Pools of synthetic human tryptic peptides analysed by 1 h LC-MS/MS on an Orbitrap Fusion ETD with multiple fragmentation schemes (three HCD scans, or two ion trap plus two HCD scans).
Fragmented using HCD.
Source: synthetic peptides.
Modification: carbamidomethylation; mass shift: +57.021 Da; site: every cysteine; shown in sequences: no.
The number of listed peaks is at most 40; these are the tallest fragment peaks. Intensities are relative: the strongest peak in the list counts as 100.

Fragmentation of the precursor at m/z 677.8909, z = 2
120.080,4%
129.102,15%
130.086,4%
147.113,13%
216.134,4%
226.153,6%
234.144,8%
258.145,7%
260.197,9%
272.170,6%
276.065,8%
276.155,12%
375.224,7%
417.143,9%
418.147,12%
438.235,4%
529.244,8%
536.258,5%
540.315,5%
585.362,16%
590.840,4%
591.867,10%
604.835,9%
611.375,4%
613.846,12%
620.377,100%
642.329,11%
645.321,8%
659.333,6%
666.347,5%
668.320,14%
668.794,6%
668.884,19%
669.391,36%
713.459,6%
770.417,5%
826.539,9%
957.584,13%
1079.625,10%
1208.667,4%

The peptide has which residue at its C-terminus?
Residue: lysine (K).

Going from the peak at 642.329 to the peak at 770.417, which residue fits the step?
Difference 128.088, in line with lysine (K) (residue mass 128.095).

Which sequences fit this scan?
DGPKMLKPLVEK (high)

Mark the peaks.
y1+ at 147.113 | y2+ at 276.155 | y3+ at 375.224 | y5+ at 585.362 | y6+ at 713.459 | y7+ at 826.539 | y8+ at 957.584 | y10++ at 591.867 | y11++ at 620.377 | b5+ at 529.244 | b6+ at 642.329 | b7+ at 770.417 | b10+ at 1079.625 | b10++ at 540.315 | b11+ at 1208.667 | b11++ at 604.835 | y1-H2O+ at 129.102 | y1-NH3+ at 130.086 | y2-H2O+ at 258.145 | y11-H2O++ at 611.375 | p-H2O++ at 668.884 | internal PK at 226.153

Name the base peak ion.
That's y11++ at m/z 620.377, in other words the last 11 residues (GPKMLKPLVEK), charge 2+.

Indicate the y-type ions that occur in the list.
y1, y2, y3, y5, y6, y7, y8, y10 and y11.

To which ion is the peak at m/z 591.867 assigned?
It is y10++ at m/z 591.867: the last 10 residues (PKMLKPLVEK), charge 2+.

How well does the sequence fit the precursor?
With a calculated m/z of 677.8918, the error comes to -1.3 ppm.